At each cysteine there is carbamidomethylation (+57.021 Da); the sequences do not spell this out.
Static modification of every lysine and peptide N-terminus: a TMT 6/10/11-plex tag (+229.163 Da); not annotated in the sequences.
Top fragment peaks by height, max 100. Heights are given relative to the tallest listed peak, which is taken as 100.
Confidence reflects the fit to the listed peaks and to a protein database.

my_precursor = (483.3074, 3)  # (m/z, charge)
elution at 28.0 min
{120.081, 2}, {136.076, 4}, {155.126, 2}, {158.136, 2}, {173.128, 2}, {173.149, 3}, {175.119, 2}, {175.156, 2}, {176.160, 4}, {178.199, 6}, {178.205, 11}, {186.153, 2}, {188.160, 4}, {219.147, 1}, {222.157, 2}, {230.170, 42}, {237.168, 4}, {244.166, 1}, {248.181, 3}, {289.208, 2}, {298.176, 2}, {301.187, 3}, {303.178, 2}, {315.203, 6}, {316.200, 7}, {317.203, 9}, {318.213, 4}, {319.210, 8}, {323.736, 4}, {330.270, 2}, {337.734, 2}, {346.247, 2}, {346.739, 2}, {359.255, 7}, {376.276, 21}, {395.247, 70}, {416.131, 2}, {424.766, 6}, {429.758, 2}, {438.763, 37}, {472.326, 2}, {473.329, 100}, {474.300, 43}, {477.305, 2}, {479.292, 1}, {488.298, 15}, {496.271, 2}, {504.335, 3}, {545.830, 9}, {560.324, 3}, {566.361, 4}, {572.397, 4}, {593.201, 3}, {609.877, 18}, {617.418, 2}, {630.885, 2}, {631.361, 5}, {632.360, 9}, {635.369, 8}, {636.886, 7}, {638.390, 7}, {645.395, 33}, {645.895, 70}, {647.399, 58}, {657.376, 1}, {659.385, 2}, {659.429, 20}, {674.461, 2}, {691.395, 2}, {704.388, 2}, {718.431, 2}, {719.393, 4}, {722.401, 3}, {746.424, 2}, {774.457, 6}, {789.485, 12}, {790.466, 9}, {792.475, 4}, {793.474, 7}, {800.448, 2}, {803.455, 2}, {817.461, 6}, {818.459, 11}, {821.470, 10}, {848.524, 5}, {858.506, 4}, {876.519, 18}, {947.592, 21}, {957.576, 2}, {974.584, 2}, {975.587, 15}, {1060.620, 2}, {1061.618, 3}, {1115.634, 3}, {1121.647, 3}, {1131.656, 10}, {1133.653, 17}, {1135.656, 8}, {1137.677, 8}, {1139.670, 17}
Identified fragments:
* 376.276 = y1 +K
* 473.329 = y2 +P
* 237.168 = y2^2+
* 572.397 = y3 +V
* 659.429 = y4 +S
* 774.457 = y5 +D
* 566.361 = y6^2+ +K
* 317.203 = b1 +S
* 674.461 = b2 +K
* 337.734 = b2^2+
* 789.485 = b3 +D
* 395.247 = b3^2+
* 876.519 = b4 +S
* 438.763 = b4^2+
* 975.587 = b5 +V
* 488.298 = b5^2+
* 858.506 = b4-18
* 429.758 = b4-18^2+
* 957.576 = b5-18
* 479.292 = b5-18^2+
* 289.208 = a1
* 848.524 = a4
* 947.592 = a5
* 477.305 = p-18^3+
* 560.324 = KDS internal
* 230.170 = tag ion
Best hit: SKDSVPK
Certainty: 0.99
Next best: -
Modified residues: only the fixed ones
Elemental formula: C56[13C]12H117N12[15N]3O18
Precursor error: -0.8 ppm
Intensity explained: 44%
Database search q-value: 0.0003
Precursor neutral mass: 1446.900 Da
Order taken from the database: none

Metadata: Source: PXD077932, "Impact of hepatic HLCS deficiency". Taxonomy: Mus musculus. Sample conditions: run type: fraction series; material: liver; genotype: Hlcs floxed; time: 24 h fasted; tmt mix: eGFP-injected control and iCre-injected Hlcs liver knockout; fraction: 8. Cleaved with trypsin. MS2 spectra: HCD, acquired on Orbitrap Fusion Lumos.